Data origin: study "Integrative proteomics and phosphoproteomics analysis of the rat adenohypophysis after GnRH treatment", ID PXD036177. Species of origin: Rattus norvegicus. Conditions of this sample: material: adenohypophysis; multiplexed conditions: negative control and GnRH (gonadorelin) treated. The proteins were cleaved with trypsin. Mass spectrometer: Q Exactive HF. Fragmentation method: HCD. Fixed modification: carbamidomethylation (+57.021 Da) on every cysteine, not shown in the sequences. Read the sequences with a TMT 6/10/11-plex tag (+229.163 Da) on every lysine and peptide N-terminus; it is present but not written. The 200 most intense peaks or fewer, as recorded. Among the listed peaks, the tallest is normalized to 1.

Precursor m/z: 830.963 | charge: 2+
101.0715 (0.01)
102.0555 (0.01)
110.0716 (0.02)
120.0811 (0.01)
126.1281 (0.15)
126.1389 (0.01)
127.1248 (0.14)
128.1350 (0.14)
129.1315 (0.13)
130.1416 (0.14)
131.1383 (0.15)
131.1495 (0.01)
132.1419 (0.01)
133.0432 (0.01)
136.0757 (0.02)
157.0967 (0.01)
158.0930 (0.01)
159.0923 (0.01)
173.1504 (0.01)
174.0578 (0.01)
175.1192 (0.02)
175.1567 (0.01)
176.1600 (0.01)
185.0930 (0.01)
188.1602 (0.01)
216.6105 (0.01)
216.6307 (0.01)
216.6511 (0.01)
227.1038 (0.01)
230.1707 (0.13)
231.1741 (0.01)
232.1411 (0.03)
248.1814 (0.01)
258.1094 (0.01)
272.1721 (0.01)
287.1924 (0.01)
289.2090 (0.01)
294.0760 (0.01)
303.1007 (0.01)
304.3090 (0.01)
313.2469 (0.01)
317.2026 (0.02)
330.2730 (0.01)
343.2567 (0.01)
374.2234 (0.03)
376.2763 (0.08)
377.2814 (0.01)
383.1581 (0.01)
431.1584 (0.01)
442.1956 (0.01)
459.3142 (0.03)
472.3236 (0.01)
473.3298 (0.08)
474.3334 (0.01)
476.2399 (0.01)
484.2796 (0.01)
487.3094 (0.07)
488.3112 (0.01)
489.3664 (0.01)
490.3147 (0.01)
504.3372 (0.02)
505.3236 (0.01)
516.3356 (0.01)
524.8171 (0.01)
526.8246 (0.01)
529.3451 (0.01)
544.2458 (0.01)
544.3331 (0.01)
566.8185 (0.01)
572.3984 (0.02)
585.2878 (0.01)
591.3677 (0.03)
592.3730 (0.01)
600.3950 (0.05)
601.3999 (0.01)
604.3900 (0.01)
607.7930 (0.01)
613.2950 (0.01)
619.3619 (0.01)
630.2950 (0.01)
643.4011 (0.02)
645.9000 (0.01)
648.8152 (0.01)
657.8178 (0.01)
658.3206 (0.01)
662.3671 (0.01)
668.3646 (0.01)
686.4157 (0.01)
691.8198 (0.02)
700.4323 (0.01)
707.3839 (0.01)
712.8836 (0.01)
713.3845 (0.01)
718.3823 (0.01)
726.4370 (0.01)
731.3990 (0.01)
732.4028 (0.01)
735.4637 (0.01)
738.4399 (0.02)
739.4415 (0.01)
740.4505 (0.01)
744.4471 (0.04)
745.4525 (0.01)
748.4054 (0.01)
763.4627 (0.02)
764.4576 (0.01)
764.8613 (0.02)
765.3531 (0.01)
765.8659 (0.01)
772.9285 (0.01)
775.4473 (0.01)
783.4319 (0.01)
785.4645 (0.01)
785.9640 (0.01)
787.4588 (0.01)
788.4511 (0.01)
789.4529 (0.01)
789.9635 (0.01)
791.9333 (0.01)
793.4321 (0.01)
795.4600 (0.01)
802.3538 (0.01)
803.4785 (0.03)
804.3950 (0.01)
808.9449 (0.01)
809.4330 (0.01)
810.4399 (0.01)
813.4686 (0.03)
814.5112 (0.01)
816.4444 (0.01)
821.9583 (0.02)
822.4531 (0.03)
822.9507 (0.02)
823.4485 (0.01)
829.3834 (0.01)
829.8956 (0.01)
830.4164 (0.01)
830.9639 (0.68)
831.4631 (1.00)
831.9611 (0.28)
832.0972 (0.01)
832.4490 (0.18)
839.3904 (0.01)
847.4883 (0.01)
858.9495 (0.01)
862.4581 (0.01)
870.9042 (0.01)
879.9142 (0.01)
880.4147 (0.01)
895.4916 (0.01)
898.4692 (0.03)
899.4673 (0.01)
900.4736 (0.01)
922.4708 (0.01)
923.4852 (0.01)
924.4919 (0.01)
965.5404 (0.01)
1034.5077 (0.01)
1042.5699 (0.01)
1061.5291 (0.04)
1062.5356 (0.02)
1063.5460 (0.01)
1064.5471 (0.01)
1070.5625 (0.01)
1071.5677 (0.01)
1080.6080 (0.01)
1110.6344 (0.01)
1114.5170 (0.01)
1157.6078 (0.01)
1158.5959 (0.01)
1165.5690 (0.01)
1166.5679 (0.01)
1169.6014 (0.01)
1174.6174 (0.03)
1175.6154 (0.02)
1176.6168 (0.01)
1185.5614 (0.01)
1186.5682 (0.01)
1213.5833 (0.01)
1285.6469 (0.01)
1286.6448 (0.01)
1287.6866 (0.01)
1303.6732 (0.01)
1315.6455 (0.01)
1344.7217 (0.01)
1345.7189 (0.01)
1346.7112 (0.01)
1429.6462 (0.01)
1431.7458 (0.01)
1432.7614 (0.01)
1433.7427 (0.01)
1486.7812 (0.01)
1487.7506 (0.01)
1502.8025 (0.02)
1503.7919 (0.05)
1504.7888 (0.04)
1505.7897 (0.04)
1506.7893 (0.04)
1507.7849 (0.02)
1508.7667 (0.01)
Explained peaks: y1 +K at 376.28 | y2 +Q at 504.34 | y3 +S at 591.37 | y4 +F at 738.44 | y5 +C at 898.47 | y6 +Y at 1061.53 | y7 +I at 1174.62 | y8 +I at 1287.69 | y9 +G at 1344.72 | b1 +S at 317.20 | b2 +G at 374.22 | b3 +I at 487.31 | b4 +I at 600.40 | b5 +Y at 763.46 | b6 +C at 923.49 | b7 +F at 1070.56 | b8 +S at 1157.61 | b9 +Q at 1285.65 | a1 at 289.21 | a3 at 459.31 | a4 at 572.40 | a5 at 735.46 | a6 at 895.49 | precursor-H2O 2+ at 821.96 | precursor-NH3 2+ at 822.45 | precursor 2+ at 830.96 | immonium Q at 101.07 | immonium F at 120.08 | immonium C(cam) at 133.04 | immonium Y at 136.08 | tag ion at 230.17 | reporter at 126.13 | reporter at 127.12 | reporter at 128.14 | reporter at 129.13 | reporter at 130.14 | reporter at 131.14 | reporter at 131.15 | reporter isotope at 132.14 | tag ion isotope at 231.17 | y1 isotope at 377.28 | b3 isotope at 488.31 | y3 isotope at 592.37 | b4 isotope at 601.40 | y4 isotope at 739.44 | y4 2nd isotope at 740.45 | precursor-NH3 2+ isotope at 822.95 | precursor-NH3 2+ 2nd isotope at 823.45 | precursor 2+ isotope at 831.46 | precursor 2+ 2nd isotope at 831.96 | y5 isotope at 899.47 | y5 2nd isotope at 900.47 | b6 isotope at 924.49 | y6 isotope at 1062.54 | y6 2nd isotope at 1063.55 | y6 3rd isotope at 1064.55 | b7 isotope at 1071.57 | y7 isotope at 1175.62 | y7 2nd isotope at 1176.62 | b9 isotope at 1286.64 | y9 isotope at 1345.72 | y9 2nd isotope at 1346.71
ID: SGIIYCFSQK
Chance of being right: 0.99
PTMs: only the fixed ones | Formula: C70[13C]8H123N15[15N]2O20S | Intensity explained: 72% | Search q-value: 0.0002 | Residues whose order the peaks leave open: none